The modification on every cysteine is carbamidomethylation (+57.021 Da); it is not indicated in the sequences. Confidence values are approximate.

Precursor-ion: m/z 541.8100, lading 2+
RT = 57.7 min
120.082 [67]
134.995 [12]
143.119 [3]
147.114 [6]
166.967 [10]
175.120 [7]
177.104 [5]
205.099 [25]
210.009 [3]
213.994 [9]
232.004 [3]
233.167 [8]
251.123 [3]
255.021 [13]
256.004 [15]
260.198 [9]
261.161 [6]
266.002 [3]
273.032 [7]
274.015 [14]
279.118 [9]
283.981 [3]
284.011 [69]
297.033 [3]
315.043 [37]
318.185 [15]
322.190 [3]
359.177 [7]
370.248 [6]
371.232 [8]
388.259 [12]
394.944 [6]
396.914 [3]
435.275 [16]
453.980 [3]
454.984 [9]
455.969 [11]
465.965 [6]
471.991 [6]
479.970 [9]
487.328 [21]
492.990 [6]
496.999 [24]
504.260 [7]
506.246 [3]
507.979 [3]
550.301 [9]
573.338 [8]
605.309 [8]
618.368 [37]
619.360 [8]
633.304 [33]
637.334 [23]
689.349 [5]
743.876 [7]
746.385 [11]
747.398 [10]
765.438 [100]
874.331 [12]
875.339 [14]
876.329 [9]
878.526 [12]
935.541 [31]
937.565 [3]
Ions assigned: 147.11 = y1, 260.20 = y2, 388.26 = y3, 487.33 = y4, 618.37 = y5, 765.44 = y6, 878.53 = y7, 935.54 = y8, 205.10 = b2, 318.19 = b3, 370.25 = y3-H2O, 371.23 = y3-NH3, 177.10 = a2, 359.18 = int(MVQ), 506.25 = int(FMVQ), 120.08 = F immonium
First choice: FGIFMVQLK (secure)
Modified residues: none | Theoretical neutral mass: 1081.5994 Da | Error: +5.6 ppm | Share of listed intensity explained: 42% | Neutral mass: 1081.605 Da | Order not shown by the fragments: none

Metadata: Taxonomy: Homo sapiens. For digestion, trypsin was used. These are HCD spectra.